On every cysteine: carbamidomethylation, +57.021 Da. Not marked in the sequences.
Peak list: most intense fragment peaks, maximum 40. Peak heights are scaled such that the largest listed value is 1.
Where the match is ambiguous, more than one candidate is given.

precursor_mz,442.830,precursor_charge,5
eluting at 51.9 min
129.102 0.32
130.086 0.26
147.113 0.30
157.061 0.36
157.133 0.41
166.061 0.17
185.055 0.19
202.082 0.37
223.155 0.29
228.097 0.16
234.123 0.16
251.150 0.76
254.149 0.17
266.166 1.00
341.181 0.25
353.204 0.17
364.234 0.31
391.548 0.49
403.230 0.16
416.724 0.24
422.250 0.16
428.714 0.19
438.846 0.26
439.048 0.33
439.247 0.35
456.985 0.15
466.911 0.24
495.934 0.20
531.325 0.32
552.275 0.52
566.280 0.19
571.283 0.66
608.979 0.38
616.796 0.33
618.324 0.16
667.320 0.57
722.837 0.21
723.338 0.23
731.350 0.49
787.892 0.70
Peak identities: {"y1-H2O+": 129.10, "y1-NH3+": 130.09, "y1+": 147.11, "b2-NH3+": 185.06, "b2+": 202.08, "int LH-CO": 223.16, "int LH": 251.15, "y4++": 266.17, "int LLH": 364.23, "b8++": 439.25, "y4+": 531.33, "y9++": 552.28, "y14+++": 571.28, "y15+++": 608.98, "y10++": 616.80, "y11++": 667.32, "y12-NH3++": 722.84, "y12-NH3++ 13C": 723.34, "y12++": 731.35, "y13++": 787.89}
Best match: SNALLHIQTEGERDDLRDK
Chance of being right: 0.99
PTMs: none
Calculated mass: 2209.1087 Da
Intensity explained: 65%
Observed mass: 2209.114 Da

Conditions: Cleaved with trypsin. Run on Orbitrap Exploris 480, fragmented with HCD.